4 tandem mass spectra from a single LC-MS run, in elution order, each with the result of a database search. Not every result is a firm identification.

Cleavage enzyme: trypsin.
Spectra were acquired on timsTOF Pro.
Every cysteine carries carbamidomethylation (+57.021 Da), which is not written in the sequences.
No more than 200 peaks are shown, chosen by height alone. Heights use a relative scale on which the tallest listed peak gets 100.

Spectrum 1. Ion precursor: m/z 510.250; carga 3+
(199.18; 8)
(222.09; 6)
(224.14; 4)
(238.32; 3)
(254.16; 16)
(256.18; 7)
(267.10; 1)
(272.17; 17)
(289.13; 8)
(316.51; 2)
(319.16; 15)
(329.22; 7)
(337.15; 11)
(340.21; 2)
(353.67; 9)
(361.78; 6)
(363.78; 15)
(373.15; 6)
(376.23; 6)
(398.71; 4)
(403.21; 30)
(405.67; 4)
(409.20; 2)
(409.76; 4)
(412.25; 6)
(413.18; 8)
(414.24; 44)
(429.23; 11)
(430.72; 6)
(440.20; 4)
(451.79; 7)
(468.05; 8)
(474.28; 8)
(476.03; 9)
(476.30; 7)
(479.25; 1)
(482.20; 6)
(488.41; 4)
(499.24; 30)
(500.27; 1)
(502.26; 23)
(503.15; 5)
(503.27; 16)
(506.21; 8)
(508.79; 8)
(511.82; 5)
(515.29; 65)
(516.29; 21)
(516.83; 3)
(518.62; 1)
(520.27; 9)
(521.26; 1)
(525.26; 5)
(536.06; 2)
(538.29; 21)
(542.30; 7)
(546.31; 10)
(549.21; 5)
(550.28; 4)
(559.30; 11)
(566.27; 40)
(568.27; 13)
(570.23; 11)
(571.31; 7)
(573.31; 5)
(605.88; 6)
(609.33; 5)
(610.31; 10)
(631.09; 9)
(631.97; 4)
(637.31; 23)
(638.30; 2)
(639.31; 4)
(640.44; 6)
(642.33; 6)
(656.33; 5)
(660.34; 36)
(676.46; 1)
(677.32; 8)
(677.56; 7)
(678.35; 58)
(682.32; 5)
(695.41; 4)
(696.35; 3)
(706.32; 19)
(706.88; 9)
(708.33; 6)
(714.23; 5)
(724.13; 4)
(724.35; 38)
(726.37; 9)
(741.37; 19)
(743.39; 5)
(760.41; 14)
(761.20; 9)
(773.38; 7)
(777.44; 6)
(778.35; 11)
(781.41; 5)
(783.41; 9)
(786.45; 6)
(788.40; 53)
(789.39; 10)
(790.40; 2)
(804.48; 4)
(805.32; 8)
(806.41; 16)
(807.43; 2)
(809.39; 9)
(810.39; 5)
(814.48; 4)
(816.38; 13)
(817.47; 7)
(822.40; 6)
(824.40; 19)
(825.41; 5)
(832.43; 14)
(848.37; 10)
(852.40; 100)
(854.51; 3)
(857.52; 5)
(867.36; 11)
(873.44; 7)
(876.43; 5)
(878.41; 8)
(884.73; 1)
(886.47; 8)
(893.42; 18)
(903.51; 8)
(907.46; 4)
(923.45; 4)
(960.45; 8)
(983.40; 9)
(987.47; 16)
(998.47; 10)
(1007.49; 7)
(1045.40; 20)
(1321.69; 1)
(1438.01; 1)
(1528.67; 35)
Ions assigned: none made
Candidates, best first: no peptide assigned

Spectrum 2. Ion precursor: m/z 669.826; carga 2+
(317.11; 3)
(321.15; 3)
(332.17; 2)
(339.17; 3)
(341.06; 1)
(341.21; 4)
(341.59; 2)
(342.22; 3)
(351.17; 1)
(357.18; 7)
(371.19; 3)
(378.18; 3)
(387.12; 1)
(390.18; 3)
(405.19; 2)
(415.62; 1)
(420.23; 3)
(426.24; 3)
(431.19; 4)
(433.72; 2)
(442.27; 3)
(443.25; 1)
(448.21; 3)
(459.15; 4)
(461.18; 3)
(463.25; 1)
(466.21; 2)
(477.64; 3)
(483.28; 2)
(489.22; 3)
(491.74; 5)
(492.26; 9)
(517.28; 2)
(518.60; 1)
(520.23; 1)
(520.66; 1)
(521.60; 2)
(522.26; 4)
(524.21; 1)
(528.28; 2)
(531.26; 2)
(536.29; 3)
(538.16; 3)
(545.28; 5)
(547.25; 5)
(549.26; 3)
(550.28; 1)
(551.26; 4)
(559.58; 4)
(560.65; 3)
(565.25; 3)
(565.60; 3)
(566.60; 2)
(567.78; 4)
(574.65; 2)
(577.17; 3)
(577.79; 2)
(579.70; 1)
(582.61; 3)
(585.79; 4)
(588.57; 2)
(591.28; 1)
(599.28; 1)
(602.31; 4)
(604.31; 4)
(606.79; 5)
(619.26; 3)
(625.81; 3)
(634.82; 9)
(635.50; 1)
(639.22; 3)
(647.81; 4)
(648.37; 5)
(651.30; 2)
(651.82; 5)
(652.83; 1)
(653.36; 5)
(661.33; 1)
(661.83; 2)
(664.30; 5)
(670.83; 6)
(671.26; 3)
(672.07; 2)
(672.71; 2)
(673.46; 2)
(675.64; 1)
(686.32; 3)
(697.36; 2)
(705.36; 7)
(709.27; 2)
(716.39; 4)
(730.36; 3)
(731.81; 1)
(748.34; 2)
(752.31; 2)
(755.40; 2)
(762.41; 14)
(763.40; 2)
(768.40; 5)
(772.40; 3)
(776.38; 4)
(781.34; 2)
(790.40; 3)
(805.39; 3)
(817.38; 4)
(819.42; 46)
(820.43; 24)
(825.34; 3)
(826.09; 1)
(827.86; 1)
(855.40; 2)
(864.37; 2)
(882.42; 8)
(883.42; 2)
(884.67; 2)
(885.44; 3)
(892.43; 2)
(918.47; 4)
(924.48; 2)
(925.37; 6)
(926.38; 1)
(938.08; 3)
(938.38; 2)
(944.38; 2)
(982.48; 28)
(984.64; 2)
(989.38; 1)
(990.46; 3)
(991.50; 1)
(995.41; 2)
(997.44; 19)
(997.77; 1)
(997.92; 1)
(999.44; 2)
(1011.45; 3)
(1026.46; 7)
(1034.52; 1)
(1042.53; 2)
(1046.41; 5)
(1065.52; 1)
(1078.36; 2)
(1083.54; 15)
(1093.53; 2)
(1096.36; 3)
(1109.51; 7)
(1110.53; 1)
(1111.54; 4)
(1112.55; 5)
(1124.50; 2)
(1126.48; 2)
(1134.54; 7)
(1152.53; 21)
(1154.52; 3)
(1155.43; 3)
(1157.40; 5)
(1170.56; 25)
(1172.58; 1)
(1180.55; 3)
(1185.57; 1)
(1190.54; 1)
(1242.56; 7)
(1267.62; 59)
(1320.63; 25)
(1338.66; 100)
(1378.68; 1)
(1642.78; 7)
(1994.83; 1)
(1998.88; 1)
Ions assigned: 339.17 = b4-H2O+ | 520.23 = b5+ | 585.79 = y12++ | 625.81 = y13-NH3++ | 648.37 = y6+ | 762.41 = y8+ | 819.42 = y9+ | 820.43 = y9+ M+1 | 982.48 = y10+ | 1065.52 = y11-H2O+ | 1083.54 = y11+ | 1170.56 = y12+ | 1267.62 = y13+ | 1338.66 = p+
Candidates, best first: {"APSTYGGGLSVSSR": "good"}
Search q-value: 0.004

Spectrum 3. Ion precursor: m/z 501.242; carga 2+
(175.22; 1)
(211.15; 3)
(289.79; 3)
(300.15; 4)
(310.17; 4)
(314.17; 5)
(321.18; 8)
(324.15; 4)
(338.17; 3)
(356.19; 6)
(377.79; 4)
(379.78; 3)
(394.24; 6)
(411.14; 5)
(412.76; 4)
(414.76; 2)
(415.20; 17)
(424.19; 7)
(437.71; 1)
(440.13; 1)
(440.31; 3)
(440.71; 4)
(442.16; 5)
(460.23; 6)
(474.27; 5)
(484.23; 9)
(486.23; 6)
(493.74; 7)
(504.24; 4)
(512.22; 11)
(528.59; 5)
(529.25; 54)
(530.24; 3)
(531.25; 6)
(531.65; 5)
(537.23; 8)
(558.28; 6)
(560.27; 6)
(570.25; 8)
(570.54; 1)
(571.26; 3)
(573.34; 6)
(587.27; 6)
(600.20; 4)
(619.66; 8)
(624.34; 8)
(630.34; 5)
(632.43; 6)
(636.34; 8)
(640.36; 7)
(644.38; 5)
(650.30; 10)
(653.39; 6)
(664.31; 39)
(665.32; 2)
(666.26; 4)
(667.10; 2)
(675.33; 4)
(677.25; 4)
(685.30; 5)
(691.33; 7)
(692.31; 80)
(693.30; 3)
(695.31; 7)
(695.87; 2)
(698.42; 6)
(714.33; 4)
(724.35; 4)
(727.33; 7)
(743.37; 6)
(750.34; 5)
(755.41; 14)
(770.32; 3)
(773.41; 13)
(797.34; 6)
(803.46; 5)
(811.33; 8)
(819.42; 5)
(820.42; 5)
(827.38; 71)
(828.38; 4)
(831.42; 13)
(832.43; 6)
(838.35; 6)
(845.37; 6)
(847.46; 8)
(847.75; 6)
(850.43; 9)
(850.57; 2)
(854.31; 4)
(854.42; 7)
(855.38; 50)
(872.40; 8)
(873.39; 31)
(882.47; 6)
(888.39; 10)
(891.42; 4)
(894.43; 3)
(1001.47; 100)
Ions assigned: 310.17 = y2+ | 415.20 = b3+ | 512.22 = b4-NH3+ | 529.25 = b4+ | 570.25 = y4-NH3+ | 571.26 = y4-NH3+ M+1 | 587.27 = y4+ | 692.31 = b5+ | 743.37 = y5+ | 827.38 = a6+ | 828.38 = a6+ M+1 | 838.35 = b6-NH3+ | 855.38 = b6+ | 1001.47 = p+
Candidates, best first: {"[Gln->pyro-Glu]-QFRNYYK": "tentative"}

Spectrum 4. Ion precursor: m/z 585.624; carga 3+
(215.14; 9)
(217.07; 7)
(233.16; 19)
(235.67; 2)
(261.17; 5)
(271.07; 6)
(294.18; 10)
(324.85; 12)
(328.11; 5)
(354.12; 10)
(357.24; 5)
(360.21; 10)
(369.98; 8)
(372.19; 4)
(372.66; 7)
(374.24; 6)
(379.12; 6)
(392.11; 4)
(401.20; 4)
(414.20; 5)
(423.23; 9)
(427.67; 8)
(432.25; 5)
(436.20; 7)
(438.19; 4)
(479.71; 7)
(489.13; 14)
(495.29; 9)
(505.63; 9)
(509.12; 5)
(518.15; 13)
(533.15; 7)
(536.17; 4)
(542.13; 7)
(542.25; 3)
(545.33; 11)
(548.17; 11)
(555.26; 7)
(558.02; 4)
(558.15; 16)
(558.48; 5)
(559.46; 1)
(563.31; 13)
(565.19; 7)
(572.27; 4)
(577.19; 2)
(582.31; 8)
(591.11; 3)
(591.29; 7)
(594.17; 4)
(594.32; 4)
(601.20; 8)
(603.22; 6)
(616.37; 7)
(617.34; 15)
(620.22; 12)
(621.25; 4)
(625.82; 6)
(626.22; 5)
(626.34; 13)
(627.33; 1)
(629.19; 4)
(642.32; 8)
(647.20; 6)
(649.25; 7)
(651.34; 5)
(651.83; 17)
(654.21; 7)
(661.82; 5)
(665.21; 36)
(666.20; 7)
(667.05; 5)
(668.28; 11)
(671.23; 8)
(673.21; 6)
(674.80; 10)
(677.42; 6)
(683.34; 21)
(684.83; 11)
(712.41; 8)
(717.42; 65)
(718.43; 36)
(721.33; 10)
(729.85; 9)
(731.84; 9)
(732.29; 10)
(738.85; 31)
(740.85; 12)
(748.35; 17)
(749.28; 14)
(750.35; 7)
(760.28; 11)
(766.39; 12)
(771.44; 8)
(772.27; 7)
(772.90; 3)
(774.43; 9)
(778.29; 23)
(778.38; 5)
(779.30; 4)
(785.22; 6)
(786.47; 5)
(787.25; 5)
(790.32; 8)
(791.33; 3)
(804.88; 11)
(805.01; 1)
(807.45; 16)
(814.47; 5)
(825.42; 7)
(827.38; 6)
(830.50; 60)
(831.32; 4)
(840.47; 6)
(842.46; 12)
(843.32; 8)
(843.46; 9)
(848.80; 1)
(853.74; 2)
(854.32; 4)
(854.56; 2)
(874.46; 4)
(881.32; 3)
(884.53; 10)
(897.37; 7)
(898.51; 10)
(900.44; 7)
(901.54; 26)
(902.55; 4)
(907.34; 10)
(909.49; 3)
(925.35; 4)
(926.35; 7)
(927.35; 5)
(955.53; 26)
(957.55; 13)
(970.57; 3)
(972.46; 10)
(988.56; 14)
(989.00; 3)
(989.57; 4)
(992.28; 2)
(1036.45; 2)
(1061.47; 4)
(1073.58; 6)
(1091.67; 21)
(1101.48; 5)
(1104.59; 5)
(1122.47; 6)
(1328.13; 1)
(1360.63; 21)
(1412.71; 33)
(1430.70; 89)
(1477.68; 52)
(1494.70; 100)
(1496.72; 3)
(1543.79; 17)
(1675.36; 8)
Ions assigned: none made
Candidates, best first: not identified